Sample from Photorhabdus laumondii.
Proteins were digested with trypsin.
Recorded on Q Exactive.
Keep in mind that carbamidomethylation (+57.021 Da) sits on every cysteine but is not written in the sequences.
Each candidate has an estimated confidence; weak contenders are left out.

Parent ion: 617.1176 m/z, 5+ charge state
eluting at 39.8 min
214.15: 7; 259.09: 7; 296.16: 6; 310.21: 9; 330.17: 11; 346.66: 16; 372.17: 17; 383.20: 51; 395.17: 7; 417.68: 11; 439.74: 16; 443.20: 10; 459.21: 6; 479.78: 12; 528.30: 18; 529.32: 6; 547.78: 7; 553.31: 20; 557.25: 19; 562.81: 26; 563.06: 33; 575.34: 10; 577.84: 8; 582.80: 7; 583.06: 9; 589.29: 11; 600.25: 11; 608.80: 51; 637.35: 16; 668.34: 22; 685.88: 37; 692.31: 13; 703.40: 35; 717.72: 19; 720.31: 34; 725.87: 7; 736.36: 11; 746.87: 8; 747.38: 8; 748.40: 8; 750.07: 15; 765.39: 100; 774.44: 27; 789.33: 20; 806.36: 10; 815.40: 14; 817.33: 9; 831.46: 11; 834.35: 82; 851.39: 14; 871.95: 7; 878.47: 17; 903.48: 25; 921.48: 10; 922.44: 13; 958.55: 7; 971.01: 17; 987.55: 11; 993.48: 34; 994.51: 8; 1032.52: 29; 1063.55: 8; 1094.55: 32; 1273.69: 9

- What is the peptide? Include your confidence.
  YAHAGGYNPPIVVIHGNQVTDLPDSYKR, confident, 99%

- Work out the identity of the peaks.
  int(PIV) 310.21; int(TDL) 330.17; b_3 372.17; y_6²⁺ 383.20; b_8²⁺ 417.68; y_7²⁺ 439.74; b_4 443.20; y_9²⁺ 547.78; y_4 553.31; b_6 557.25; y_5 668.34; a_7 692.31; y_19³⁺ 717.72; b_7 720.31; y_13²⁺ 746.87; y_6-H2O 747.38; y_20³⁺ 750.07; y_6 765.39; a_8 806.36; y_14²⁺ 815.40; b_8-NH3 817.33; b_8 834.35; y_15²⁺ 871.95; y_7 878.47; y_16²⁺ 921.48; y_17²⁺ 971.01; b_19²⁺ 994.51; y_9 1094.55

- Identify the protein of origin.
  GTPase Der (der, Q7N702), residues 413 to 440.

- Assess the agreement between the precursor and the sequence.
  The m/z calculates to 617.1166, so the error is +1.6 ppm.